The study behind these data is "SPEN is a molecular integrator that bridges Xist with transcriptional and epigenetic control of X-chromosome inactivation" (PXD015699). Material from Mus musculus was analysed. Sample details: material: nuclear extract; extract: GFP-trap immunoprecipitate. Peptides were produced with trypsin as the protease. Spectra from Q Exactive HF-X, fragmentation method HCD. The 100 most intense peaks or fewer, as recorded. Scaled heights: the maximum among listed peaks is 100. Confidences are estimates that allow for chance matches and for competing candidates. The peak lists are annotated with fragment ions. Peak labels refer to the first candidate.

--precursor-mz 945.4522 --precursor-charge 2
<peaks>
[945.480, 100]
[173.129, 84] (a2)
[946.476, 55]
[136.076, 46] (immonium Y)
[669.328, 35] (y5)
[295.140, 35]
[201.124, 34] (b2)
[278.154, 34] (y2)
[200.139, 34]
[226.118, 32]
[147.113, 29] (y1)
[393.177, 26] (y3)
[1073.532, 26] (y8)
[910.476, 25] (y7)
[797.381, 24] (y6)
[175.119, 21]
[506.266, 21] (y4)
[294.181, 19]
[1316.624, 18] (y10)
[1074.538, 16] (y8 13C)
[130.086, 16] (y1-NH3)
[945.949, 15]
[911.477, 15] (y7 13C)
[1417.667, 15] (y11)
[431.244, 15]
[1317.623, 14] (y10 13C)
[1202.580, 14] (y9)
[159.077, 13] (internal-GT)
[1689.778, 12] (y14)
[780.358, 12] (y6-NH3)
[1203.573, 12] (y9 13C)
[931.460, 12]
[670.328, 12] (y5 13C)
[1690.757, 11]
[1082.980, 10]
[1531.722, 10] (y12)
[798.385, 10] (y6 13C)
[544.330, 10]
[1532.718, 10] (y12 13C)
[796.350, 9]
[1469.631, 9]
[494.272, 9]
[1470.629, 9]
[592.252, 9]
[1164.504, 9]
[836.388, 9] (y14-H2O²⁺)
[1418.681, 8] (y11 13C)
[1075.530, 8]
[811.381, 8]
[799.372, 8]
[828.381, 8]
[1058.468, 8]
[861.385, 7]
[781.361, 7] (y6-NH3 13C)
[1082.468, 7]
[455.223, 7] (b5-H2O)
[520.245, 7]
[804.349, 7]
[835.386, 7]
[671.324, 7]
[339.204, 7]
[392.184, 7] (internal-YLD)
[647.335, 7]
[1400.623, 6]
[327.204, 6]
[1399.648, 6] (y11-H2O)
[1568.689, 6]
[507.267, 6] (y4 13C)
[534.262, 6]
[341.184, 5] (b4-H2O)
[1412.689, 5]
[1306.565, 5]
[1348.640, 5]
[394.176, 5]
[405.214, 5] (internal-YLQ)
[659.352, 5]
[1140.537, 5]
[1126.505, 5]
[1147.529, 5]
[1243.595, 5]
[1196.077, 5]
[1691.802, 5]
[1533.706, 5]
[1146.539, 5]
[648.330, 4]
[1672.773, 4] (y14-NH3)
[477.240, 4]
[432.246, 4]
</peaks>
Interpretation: TVGTNTNEYLQYLDMK (prob. 99%)
Calculated mass: 1888.8877 Da
Error: +1.1 ppm
Share of listed intensity explained: 51%
From protein: Little elongation complex subunit 2 (Ice2, Q3UZ18)
Protein positions: 120-135
Measured neutral mass: 1888.890 Da